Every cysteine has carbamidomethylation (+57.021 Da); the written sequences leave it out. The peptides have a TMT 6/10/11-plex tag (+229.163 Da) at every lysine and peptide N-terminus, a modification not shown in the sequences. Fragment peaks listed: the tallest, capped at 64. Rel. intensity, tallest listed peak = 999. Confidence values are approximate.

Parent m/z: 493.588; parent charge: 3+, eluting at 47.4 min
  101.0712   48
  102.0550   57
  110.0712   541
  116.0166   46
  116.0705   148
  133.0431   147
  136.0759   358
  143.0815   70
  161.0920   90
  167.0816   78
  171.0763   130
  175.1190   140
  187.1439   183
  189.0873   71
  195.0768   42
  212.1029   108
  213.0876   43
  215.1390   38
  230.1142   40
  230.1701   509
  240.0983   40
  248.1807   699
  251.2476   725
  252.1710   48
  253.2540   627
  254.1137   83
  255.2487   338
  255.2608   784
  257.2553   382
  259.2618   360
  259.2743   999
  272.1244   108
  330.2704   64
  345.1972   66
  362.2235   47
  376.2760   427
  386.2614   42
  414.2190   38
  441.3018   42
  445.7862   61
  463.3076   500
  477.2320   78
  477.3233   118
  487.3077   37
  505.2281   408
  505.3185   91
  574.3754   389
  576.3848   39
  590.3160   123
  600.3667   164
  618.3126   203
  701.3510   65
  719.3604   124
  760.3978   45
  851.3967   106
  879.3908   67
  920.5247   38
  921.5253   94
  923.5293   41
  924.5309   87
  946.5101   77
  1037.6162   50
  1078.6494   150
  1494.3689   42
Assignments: imm(H) = 110.0712 | imm(C(cam)) = 133.0431 | intact tag = 230.1701 | b1+ = 345.1972 | y1+ = 376.2760 | y2+ = 463.3076 | a2+ = 477.2320 | b2+ = 505.2281 | a3+ = 590.3160 | y3+ = 600.3667 | b3+ = 618.3126 | b4-H2O+ = 701.3510 | b4+ = 719.3604 | y4+ = 760.3978 | a5+ = 851.3967 | b5+ = 879.3908
First choice: DCLTCHSK (99%)
Mods: only the fixed ones
Formula: C55[13C]8H105N15[15N]2O19S2
Theoretical neutral mass: 1477.7423 Da
Explained intensity: 30%
From protein: Protein SSUH2 homolog (MGAL_10B031343, A0A8B6BW57)
Species: Mytilus galloprovincialis
Precursor neutral mass: 1477.742 Da

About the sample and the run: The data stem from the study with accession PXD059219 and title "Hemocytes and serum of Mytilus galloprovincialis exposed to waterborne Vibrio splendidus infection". Organism: Mytilus galloprovincialis. Experimental condition: run type: fraction series; material: hemocytes; tmt mix: 5 control and 5 Vibrio splendidus infected pools; fraction: high pH fraction 4. The proteins were cleaved with trypsin. Spectra were acquired on LTQ Orbitrap Elite.